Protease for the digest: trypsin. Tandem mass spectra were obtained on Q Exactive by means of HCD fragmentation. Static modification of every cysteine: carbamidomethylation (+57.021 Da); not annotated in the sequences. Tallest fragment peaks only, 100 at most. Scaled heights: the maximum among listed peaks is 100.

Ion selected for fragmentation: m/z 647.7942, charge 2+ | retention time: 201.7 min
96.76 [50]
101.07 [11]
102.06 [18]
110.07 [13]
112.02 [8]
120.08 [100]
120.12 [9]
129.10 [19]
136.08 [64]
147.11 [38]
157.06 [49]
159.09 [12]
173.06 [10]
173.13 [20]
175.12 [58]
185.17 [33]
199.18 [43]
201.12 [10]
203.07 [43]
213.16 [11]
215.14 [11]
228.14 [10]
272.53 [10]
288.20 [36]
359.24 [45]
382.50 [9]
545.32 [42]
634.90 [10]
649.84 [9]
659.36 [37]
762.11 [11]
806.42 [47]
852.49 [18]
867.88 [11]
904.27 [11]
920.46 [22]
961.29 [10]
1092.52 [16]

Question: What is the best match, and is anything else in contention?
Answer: SDGDNFNWALR
Certainty: very high, 99%
Close rivals: none found

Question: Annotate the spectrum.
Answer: 120.08 is F immonium | 159.09 is W immonium | 173.06 is int DG | 175.12 is y1 | 203.07 is b2 | 288.20 is y2 | 359.24 is y3 | 545.32 is y4 | 659.36 is y5 | 806.42 is y6 | 1092.52 is y9

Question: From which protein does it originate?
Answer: Uncharacterized protein (TRIADDRAFT_32264, B3SAJ0, Trichoplax adhaerens), residues 14 to 24.